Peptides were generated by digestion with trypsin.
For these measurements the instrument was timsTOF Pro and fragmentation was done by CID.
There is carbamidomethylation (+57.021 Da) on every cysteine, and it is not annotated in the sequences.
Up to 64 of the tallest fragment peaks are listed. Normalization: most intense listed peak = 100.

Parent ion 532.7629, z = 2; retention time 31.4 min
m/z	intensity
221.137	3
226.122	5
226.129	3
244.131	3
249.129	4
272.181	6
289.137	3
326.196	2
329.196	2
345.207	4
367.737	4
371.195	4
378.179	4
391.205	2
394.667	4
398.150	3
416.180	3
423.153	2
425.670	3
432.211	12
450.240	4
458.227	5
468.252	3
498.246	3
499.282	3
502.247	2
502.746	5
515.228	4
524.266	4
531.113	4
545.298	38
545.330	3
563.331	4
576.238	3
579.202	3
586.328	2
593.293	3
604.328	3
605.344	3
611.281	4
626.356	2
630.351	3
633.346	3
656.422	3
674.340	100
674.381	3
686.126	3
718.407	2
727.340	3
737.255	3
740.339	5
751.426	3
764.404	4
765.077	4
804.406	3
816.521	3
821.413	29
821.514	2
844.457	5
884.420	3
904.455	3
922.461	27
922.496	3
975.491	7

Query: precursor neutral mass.
Multiplying (m/z − 1.00728) by 2 gives a neutral mass of 1063.511 Da.

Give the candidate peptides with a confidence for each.
AATFELCPR [confident]

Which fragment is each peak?
674.340 -> y_5, 545.298 -> y_4, 821.413 -> y_6, 922.461 -> y_7, 432.211 -> y_3, 975.491 -> y_8-H2O, 226.122 -> b_3-H2O, 249.129 -> int TF, 904.455 -> y_7-H2O, 244.131 -> b_3, 391.205 -> b_4

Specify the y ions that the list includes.
y3, y4, y5, y6 and y7.

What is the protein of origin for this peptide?
Low temperature viability protein (C24_LOCUS15236, A0A5S9XJE9), residues 12 to 20 (not unique: other genes encoding it, 4).

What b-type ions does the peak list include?
b3 and b4.

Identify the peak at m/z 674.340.
m/z: 674.340 | Ion: y_5 | Description: the last 5 residues (ELCPR), charge 1+